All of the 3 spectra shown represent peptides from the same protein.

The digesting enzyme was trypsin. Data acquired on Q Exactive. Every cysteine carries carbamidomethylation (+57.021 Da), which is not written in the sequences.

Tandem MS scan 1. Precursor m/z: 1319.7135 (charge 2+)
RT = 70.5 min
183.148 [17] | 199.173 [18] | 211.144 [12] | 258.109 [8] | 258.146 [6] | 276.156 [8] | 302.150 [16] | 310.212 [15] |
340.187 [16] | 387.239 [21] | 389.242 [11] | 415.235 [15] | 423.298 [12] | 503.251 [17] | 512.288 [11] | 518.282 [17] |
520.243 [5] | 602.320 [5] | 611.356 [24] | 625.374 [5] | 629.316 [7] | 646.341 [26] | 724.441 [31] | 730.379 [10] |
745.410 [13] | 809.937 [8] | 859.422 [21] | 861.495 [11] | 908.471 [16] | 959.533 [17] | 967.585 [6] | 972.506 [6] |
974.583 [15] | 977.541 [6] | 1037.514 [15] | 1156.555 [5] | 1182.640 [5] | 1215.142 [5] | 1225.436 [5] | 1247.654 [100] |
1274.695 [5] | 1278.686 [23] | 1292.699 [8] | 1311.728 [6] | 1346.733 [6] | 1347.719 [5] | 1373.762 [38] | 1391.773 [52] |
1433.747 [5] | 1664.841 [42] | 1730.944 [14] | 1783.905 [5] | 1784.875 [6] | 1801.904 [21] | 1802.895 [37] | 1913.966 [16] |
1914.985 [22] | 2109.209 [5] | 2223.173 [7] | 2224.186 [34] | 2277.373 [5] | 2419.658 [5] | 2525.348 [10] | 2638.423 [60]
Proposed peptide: IPGFPIVLHGSSSVPIEYVQEIEK - near certain, 99%
Ion assignments:
mz,ion
183.148,a2
211.144,b2
258.109,int(QE)
258.146,y2-H2O
276.156,y2
302.150,int(PGF)
310.212,int(PIV)
340.187,int(PIE)
387.239,a4
389.242,y3
415.235,b4
423.298,int(PIVL)
503.251,int(PIEY)
512.288,b5
518.282,y4
520.243,int(EYVQ)
602.320,int(PIEYV)
611.356,int(PGFPIV)
625.374,b6
629.316,y5-NH3
646.341,y5
724.441,b7
730.379,int(PIEYVQ)
745.410,y6
908.471,y7
974.583,b9
1037.514,y8
1247.654,y10
1274.695,b13-H2O
1292.699,b13
1346.733,y11
1373.762,b14-H2O
1391.773,b14
1433.747,y12
1664.841,y15
1730.944,b17
1783.905,y16-H2O
1784.875,y16-NH3
1801.904,y16
1802.895,y16 isotope
1914.985,y17
2224.186,y20
2525.348,y23
2638.423,precursor

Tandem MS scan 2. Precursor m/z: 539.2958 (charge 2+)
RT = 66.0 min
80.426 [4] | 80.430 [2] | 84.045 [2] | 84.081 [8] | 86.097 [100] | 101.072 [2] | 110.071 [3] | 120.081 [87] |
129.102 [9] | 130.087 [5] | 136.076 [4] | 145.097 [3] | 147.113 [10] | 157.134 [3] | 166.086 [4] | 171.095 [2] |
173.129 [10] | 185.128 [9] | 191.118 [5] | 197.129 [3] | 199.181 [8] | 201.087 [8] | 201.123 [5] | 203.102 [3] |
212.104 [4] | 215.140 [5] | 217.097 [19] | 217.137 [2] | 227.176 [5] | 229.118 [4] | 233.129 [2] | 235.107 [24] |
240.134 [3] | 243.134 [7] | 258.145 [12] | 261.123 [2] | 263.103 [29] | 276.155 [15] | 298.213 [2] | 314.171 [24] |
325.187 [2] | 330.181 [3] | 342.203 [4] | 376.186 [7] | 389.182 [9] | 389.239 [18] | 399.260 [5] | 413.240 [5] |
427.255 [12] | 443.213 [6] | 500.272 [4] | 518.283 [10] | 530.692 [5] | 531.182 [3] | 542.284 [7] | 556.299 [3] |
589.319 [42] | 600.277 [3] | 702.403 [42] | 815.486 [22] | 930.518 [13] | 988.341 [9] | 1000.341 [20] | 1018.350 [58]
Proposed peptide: FDILAEIEK - near certain, 99%
Ion assignments:
mz,ion
84.045,imm E-H2O
84.081,imm K-NH3
86.097,imm L/I
120.081,imm F
129.102,y1-H2O
130.087,y1-NH3
147.113,y1
157.134,int(LA-CO)
185.128,int(LA)
199.181,int(IL-CO)
201.087,int(AE)
201.123,int(DI-CO)
215.140,int(EI-CO)
227.176,int(IL)
229.118,int(DI)
235.107,a2
243.134,int(EI)
258.145,y2-H2O
263.103,b2
276.155,y2
298.213,int(ILA)
314.171,int(LAE)
342.203,int(DIL)
376.186,b3
389.239,y3
413.240,int(DILA)
427.255,int(ILAE)
443.213,int(AEIE)
500.272,y4-H2O
518.283,y4
589.319,y5
702.403,y6
815.486,y7
930.518,y8

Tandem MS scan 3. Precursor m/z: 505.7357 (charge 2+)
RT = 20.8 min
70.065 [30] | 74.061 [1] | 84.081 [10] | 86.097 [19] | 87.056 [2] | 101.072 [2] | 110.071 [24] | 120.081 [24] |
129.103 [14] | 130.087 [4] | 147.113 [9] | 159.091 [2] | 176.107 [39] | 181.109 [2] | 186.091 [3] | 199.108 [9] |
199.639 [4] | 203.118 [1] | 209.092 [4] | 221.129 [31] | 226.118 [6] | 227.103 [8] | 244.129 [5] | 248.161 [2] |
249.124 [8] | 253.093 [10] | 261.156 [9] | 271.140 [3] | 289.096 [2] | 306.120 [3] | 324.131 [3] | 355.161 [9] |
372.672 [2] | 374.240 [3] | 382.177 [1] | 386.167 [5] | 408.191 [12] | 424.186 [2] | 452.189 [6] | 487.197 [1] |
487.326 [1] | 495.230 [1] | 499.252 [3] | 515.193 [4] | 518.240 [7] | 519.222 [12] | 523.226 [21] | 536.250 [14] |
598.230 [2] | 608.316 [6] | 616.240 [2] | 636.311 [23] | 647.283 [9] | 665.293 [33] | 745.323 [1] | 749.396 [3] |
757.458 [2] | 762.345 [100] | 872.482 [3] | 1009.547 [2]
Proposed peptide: FTPEQCTK - near certain, 99%
Ion assignments:
mz,ion
70.065,imm P
74.061,imm T
84.081,imm K-NH3
101.072,imm Q
120.081,imm F
129.103,y1-H2O
130.087,y1-NH3
147.113,y1
199.108,int(TP)
209.092,int(PE-H2O)
221.129,a2
227.103,int(PE)
248.161,y2
249.124,b2
289.096,int(QC)
355.161,int(PEQ)
372.672,y6-H2O 2+
408.191,y3
515.193,int(PEQC)
518.240,y4-H2O
519.222,y4-NH3
536.250,y4
616.240,int(PEQCT)
647.283,y5-H2O
665.293,y5
745.323,y6-NH3
762.345,y6
Probable co-eluting peptide: HDAQALINK, charge 2, m/z 505.28; its peaks: b2 253.093, y2 261.156, b3 324.131, y3 374.240, b4 452.189, y4 487.326, b5 523.226, b6 636.311, b7 749.396, y7 757.458, y8 872.482

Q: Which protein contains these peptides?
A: Class II fructose-1,6-bisphosphate aldolase (fba, A0A0B7GVL6, Treponema phagedenis).

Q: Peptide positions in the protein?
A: FTPEQCTK (196-203), FDILAEIEK (216-224), IPGFPIVLHGSSSVPIEYVQEIEK (226-249).

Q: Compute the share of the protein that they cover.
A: Covered: 41 of 332 residues = 12%.